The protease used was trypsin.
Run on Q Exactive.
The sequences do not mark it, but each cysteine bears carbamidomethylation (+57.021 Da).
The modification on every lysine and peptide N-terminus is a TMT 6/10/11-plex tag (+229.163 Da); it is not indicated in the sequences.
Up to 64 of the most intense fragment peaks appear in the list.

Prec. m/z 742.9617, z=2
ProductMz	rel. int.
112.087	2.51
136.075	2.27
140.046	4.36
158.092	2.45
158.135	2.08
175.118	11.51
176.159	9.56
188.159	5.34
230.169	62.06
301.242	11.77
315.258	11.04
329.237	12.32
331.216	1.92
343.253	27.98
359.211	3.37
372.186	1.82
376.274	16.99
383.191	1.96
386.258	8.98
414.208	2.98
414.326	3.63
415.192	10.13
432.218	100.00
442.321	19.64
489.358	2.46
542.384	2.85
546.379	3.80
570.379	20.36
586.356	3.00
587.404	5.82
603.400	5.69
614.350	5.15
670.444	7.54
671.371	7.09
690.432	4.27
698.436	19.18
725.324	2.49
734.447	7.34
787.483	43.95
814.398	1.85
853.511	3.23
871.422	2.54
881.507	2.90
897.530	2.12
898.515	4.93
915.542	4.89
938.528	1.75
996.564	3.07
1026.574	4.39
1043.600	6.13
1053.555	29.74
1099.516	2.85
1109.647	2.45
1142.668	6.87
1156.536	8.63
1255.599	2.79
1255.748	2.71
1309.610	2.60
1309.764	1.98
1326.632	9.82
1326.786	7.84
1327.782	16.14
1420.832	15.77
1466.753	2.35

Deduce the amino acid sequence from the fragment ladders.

The precursor m/z of 742.9617 at charge 2+ translates to a neutral mass of 1483.909 Da.

We read the y series from the C-terminus, starting from water plus a proton (19.018):
y1 376.274: +357.256 = K(+229.16)
y2 489.358: +113.084 = L/I
y3 546.379: +57.021 = G
y4 603.400: +57.021 = G
y5 690.432: +87.032 = S
y6 787.483: +97.051 = P
y7 915.542: +128.059 = Q
y8 1043.600: +128.058 = Q
y9 1142.668: +99.068 = V
Delta (MH+ - last y): 342.25 = L/I with the terminal +229.16

b series | from N-terminus | start H+ (1.007):
b1 343.253: +342.246 = L/I with the terminal +229.16
b2 442.321: +99.068 = V
b3 570.379: +128.058 = Q
b4 698.436: +128.057 = Q
b(n) 996.564: +298.128 = an unresolved gap
b(n) 1109.647: +113.083 = L/I
Remainder from the last b ion to MH+ minus water: 357.26 = K(+229.16)

The peptide in the match is LVQQPSGGIK, at 1483.913 Da by calculation. Caveat: nothing in these steps tells L from I.

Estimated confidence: 99%
Fragment ions:
- 230.169: intact tag
- 787.483: y6
- 343.253: b1
- 570.379: b3
- 442.321: b2
- 698.436: b4
- 376.274: y1
- 315.258: a1
- 670.444: a4
- 734.447: p-17^2+
- 1142.668: y9
- 1043.600: y8
- 603.400: y4
- 898.515: y7-17
- 915.542: y7
- 1026.574: y8-17
- 690.432: y5
- 546.379: y3
- 414.326: a2
- 996.564: b8
- 542.384: a3
- 489.358: y2
- 1109.647: b9
- 897.530: y7-18